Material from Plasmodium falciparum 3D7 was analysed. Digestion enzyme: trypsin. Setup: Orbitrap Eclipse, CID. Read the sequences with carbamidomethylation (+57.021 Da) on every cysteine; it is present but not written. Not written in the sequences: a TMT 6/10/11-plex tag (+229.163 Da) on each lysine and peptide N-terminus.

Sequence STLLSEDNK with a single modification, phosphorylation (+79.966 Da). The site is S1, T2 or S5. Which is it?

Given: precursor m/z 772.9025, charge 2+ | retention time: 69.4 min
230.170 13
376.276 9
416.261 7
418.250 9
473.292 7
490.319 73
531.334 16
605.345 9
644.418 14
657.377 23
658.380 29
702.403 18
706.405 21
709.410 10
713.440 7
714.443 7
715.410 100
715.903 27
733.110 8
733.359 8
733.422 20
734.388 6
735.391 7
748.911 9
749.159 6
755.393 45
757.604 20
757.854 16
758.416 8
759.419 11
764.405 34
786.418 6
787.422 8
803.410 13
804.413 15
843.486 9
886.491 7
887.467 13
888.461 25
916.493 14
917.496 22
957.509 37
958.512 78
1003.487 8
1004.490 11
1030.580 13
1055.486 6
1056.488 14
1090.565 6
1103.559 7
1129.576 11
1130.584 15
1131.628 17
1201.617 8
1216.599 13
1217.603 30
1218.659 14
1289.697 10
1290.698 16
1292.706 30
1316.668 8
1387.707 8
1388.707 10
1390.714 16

Ion(s) b2 at 418.250, b3 at 531.334 and b4 at 644.418: match for S5, no match for T2. Ion(s) b2 at 418.250, b3 at 531.334 and b4 at 644.418: match for S5, no match for S1. Modified at S5: STLLS[+79.9663]EDNK.

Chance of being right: 99%
Peak assignments: cleaved tag 230.17; y1 376.28; b2 418.25; y2-NH3 473.29; y2 490.32; b3 531.33; y3 605.35; b4 644.42; b5-H3PO4 713.44; y4 734.39; y5-H3PO4 803.41; y6-H3PO4 916.49; b7-H3PO4 957.51; b7 1055.49